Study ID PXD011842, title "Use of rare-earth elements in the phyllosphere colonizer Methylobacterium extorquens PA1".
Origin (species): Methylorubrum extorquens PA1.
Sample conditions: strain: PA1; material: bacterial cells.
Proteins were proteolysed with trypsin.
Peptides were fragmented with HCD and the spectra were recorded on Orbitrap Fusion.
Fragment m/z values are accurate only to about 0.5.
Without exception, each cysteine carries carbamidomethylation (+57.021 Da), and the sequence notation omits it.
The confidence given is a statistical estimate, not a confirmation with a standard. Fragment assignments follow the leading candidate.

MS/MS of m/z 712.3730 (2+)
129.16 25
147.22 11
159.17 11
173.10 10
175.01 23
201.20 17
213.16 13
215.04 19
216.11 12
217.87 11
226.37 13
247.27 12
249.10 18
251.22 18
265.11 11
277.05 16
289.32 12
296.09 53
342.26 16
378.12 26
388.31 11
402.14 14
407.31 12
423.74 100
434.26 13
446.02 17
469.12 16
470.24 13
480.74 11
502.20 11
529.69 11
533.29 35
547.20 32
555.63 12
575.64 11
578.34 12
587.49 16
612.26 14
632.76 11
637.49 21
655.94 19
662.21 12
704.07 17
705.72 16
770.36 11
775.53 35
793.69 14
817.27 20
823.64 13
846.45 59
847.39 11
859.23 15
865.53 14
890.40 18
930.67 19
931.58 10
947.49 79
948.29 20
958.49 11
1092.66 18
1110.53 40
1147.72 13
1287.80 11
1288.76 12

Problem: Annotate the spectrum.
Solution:
175.01 y1 +R
289.32 y2 +N
402.14 y3 +L
533.29 y4 +M
775.53 y6 +NQ
388.31 y6²⁺
846.45 y7 +A
423.74 y7²⁺
947.49 y8 +T
1110.53 y9 +Y
201.20 b2 +VT
578.34 b5 +LYT
296.09 b3-H2O
173.10 a2
847.39 y7 isotope

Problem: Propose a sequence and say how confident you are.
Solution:
1. VTLYTANQMLNR (very high, 99%)